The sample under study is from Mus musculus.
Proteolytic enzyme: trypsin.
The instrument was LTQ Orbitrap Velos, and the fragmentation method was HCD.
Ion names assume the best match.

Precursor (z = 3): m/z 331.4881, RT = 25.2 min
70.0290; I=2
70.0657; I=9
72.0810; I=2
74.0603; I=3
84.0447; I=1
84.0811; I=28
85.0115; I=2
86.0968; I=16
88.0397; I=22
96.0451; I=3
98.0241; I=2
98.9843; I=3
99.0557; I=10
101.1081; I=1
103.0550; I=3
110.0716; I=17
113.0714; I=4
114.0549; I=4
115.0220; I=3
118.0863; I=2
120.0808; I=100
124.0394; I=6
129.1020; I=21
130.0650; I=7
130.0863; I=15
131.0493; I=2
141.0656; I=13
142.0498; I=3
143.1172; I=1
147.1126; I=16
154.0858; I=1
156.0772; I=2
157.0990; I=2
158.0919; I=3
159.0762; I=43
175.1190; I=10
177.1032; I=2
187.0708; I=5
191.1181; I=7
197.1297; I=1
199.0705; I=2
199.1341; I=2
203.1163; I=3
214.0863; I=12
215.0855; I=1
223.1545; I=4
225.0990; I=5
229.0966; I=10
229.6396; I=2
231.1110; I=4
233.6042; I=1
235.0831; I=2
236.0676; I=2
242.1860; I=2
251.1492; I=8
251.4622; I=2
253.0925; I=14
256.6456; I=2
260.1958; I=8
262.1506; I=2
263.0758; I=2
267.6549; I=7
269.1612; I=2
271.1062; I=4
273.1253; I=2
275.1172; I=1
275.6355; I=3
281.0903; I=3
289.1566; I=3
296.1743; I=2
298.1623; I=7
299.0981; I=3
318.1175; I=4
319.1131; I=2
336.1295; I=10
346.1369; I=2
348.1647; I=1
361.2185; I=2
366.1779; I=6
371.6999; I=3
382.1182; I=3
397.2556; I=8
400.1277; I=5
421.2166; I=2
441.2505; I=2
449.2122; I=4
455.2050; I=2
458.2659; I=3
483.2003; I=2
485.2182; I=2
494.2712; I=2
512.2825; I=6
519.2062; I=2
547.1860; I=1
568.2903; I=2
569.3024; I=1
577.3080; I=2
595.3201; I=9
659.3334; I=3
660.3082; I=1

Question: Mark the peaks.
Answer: 147.1126 [y1 +K] | 74.0603 [y1^2+] | 260.1958 [y2 +L] | 397.2556 [y3 +H] | 199.1341 [y3^2+] | 512.2825 [y4 +D] | 256.6456 [y4^2+] | 187.0708 [b2 +DA] | 129.1020 [y1-18] | 130.0863 [y1-17] | 242.1860 [y2-18] | 494.2712 [y4-18] | 595.3201 [y5-64] | 88.0397 [a1] | 159.0762 [a2] | 223.1545 [int. HL-28] | 225.0990 [int. DH-28] | 251.1492 [int. HL] | 253.0925 [int. DH] | 366.1779 [int. DHL] | 400.1277 [int. M(ox)DH] | 84.0811 [imm. K-17] | 86.0968 [imm. L/I] | 101.1081 [imm. K] | 110.0716 [imm. H] | 120.0808 [imm. F]

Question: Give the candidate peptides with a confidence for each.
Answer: DAFM(ox)DHLK (95%)